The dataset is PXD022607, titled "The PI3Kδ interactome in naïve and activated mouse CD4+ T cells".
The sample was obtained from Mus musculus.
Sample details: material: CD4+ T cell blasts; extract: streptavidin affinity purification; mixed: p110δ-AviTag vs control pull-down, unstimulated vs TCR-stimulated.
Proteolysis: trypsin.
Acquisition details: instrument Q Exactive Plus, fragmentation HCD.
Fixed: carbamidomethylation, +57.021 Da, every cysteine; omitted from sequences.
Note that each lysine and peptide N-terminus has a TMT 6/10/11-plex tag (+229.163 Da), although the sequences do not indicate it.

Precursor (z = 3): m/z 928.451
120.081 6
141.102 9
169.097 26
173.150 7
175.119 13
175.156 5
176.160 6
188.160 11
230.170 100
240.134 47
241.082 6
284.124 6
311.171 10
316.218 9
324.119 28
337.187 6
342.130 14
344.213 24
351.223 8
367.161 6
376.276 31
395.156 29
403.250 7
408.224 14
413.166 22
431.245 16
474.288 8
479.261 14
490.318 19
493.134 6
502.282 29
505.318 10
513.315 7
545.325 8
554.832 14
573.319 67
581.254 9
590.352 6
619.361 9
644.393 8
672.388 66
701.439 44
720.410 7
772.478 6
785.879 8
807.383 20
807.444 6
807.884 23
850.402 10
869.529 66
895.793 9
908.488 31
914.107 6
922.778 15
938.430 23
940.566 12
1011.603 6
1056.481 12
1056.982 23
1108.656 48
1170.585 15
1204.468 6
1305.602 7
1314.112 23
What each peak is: 376.28 is y1 +K | 490.32 is y2 +N | 619.36 is y3 +E | 720.41 is y4 +T | 807.44 is y5 +S | 908.49 is y6 +T | 1170.59 is y8 +FD | 785.88 is y11++ +RED | 850.40 is y12++ +E | 1056.48 is y16++ | 344.21 is b1 +N | 431.25 is b2 +S | 502.28 is b3 +A | 573.32 is b4 +A | 672.39 is b5 +V | 807.38 is b13++ | 938.43 is b15++ +FD | 316.22 is a1 | 403.25 is a2 | 474.29 is a3 | 545.33 is a4 | 644.39 is a5 | 922.78 is precursor-NH3+++ | 284.12 is int PGE | 413.17 is int PGEE | 120.08 is F immonium | 230.17 is intact tag | 807.88 is b13++ isotope | 1056.98 is y16++ isotope
ID: NSAAVPGEEEREDFDTSTENK (confident)
PTMs: only the fixed ones
Chemical formula: C110[13C]8H185N29[15N]2O46
Explained intensity: 53%
Bond coverage: 14 of 20
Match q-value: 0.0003
Protein's organism: Mus musculus
Measured neutral mass: 2782.331 Da
Residues the ladder does not order: P6-E9, R11-D13, F14-D15